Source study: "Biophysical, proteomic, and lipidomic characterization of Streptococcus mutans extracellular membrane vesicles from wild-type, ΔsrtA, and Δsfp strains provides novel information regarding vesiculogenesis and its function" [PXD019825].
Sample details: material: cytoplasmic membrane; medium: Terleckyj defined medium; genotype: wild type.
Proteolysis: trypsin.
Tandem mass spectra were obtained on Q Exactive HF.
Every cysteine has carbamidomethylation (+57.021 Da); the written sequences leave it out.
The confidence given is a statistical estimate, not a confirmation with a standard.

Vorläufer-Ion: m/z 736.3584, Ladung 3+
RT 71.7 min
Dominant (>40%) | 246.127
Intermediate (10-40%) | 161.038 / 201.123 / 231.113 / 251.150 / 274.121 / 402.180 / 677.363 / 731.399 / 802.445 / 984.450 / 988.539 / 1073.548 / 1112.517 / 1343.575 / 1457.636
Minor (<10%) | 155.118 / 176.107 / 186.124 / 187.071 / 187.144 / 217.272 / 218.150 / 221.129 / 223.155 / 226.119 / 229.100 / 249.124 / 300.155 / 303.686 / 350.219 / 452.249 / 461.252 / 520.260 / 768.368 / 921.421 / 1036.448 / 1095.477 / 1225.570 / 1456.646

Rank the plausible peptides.
CIQVLHIGSYDDEPQSFAK
Conf.: 90%

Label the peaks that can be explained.
y2 (218.150), y4 (452.249), y6 (677.363), y8 (921.421), y9 (1036.448), y12 (1343.575), y13 (1456.646), b2 (274.121), b3 (402.180), b8²⁺ (461.252), y2-NH3 (201.123), a2 (246.127), internal LH-CO (223.155), internal PQ (226.119), internal LH (251.150), internal VLH (350.219)

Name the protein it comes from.
GyrI-like domain-containing protein (IGS65_001320, A0AAX1K304), residues 148 to 166.

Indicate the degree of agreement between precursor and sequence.
Since the calculated m/z is 736.3528, the error works out to +7.7 ppm.